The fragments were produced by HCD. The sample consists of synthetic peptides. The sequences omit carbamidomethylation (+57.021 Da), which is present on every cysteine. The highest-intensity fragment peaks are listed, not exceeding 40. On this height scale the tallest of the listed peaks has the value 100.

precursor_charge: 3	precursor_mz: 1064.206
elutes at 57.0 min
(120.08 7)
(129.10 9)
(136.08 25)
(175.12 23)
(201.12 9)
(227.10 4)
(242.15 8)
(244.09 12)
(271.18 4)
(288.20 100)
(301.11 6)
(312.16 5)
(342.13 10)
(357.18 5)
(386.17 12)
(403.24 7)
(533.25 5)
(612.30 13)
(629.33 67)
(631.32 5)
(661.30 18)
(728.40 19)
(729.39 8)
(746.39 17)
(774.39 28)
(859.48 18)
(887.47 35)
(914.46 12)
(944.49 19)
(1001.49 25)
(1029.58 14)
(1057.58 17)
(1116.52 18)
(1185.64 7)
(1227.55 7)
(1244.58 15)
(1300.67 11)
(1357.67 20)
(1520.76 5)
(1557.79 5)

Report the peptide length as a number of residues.
Number of residues: 28.

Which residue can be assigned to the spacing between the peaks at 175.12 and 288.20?
The step is 113.08; leucine or isoleucine (L/I) has residue mass 113.08 and matches it.

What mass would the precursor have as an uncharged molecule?
First m/z − 1.00728, then × 3: 3189.596 Da.

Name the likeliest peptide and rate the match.
1. RNDFQLIGIQDGYLSLLQDSGEVPEDLR (99%)

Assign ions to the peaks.
175.12 = y1+ | 288.20 = y2+ | 403.24 = y3+ | 629.33 = y5+ | 728.40 = y6+ | 914.46 = y8+ | 1001.49 = y9+ | 1116.52 = y10+ | 1244.58 = y11+ | 1557.79 = y14+ | 386.17 = b3+ | 533.25 = b4+ | 661.30 = b5+ | 774.39 = b6+ | 887.47 = b7+ | 944.49 = b8+ | 1057.58 = b9+ | 1185.64 = b10+ | 1300.67 = b11+ | 1357.67 = b12+ | 1520.76 = b13+ | 271.18 = y2-NH3+ | 612.30 = y5-NH3+ | 1227.55 = y11-NH3+ | 746.39 = a6+ | 859.48 = a7+ | 1029.58 = a9+ | 201.12 = int(LS) | 227.10 = int(PE) | 242.15 = int(QL) | 244.09 = int(QD) | 301.11 = int(QDG) | 342.13 = int(PED) | 357.18 = int(IQD) | 120.08 = immonium F | 136.08 = immonium Y

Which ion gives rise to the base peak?
The ion observed at m/z 288.20 is y2+. It represents the last 2 residues (LR), charge 1+.